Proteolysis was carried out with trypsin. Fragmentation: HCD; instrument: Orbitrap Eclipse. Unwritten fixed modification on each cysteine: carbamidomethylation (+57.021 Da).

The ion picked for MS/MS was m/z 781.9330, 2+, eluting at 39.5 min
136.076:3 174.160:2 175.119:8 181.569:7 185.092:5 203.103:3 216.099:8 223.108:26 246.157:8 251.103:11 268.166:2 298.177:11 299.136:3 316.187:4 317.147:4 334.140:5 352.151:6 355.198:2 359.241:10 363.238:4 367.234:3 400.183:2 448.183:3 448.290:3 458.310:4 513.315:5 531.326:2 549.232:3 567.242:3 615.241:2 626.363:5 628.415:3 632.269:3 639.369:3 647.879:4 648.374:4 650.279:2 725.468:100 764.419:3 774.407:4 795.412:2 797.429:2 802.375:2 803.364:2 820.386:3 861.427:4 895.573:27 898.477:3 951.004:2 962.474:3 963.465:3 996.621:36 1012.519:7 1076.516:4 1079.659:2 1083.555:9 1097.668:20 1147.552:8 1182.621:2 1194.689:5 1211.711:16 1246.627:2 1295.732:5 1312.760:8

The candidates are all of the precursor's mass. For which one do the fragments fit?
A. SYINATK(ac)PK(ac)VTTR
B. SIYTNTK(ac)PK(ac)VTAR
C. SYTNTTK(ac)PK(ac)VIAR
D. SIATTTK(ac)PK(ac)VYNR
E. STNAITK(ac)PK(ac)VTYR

The answer is C, SYTNTTK(ac)PK(ac)VIAR. How many b and y ions match? 3 for A, 2 for B, 16 for C, 1 for D and 1 for E.

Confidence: 0.90
Peak identities: 725.468 (y6), 996.621 (y8), 895.573 (y7), 223.108 (a2), 1097.668 (y9), 1211.711 (y10), 251.103 (b2), 359.241 (y3), 1312.760 (y11), 216.099 (int. TN), 175.119 (y1), 246.157 (y2), 352.151 (b3), 334.140 (b3-H2O), 185.092 (int. TT-H2O), 1194.689 (y10-NH3), 1295.732 (y11-NH3), 648.374 (y11-NH3^2), 363.238 (y6^2), 317.147 (int. TNT), 458.310 (y4), 647.879 (y11-H2O^2), 367.234 (int. PK(ac)V), 299.136 (int. TNT-H2O), 448.290 (y7^2), 203.103 (int. TT), 549.232 (b5-H2O), 448.183 (b4-H2O), 136.076 (imm(Y)), 628.415 (y5), 820.386 (b7-H2O), 567.242 (b5), 268.166 (int. K(ac)P), 650.279 (b6-H2O), 1079.659 (y9-H2O)